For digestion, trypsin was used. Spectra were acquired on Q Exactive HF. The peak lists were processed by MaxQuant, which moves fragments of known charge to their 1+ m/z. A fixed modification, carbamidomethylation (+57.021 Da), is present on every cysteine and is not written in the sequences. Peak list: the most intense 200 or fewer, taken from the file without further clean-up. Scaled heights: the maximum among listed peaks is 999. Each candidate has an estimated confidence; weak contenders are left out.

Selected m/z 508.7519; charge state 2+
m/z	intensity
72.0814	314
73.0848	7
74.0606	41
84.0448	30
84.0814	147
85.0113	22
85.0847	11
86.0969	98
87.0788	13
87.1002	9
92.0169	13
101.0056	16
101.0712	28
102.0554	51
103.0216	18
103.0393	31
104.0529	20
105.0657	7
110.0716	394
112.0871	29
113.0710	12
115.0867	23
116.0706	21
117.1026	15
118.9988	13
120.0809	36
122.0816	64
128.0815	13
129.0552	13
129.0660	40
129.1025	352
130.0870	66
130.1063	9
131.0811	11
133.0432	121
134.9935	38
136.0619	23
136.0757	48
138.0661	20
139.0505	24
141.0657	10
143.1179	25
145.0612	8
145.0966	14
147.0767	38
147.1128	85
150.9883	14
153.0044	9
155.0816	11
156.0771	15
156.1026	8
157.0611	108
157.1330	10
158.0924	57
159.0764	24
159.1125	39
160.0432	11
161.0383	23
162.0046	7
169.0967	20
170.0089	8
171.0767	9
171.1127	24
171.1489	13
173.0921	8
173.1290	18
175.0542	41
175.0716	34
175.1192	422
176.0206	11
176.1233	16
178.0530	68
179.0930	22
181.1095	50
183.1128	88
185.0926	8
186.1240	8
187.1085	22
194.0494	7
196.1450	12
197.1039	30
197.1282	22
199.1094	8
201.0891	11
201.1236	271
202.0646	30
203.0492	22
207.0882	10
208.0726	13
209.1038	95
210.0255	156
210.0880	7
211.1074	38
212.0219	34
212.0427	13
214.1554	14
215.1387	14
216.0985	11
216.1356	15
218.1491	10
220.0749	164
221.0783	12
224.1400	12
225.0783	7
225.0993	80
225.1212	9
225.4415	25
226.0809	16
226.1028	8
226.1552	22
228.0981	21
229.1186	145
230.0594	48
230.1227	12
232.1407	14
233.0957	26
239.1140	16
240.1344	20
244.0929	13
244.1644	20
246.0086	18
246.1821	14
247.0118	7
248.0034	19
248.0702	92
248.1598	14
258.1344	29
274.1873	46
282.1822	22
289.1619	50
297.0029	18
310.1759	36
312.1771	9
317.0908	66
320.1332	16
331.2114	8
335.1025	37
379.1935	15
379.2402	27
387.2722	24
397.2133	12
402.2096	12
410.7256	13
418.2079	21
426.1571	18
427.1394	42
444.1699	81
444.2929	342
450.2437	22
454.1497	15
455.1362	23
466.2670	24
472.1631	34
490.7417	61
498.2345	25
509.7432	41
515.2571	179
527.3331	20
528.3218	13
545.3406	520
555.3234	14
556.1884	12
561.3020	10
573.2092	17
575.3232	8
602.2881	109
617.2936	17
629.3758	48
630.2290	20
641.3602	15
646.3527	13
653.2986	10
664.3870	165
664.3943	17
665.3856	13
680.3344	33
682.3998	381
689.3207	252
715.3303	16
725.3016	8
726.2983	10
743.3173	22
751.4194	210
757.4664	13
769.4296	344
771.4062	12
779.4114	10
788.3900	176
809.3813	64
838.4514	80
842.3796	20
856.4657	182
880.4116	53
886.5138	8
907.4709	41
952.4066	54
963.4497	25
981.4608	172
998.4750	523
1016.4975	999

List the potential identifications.
EVVSSPENR
Reliability: near certain

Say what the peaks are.
- precursor, 1016.4975
- y1, 175.1192
- immonium V, 72.0814
- a2, 201.1236
- y6, 689.3207
- y4, 515.2571
- y7, 788.3900
- b2, 229.1186
- y5, 602.2881
- y1-17, 158.0924
- a1, 102.0554
- y2, 289.1619
- b2-18, 211.1074
- b3-18, 310.1759
- immonium E-18, 84.0448
- immonium R-17, 112.0871
- y4^2, 258.1344
- y4-17, 498.2345
- y3, 418.2079
- y1 M+1, 176.1233
- b2 M+1, 230.1227
- immonium V M+1, 73.0848

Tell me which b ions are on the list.
b2.

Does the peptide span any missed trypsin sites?
There are none.

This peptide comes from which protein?
GTPase-activating protein GYP5 (GYP5, Q12344, Saccharomyces cerevisiae), residues 153 to 161.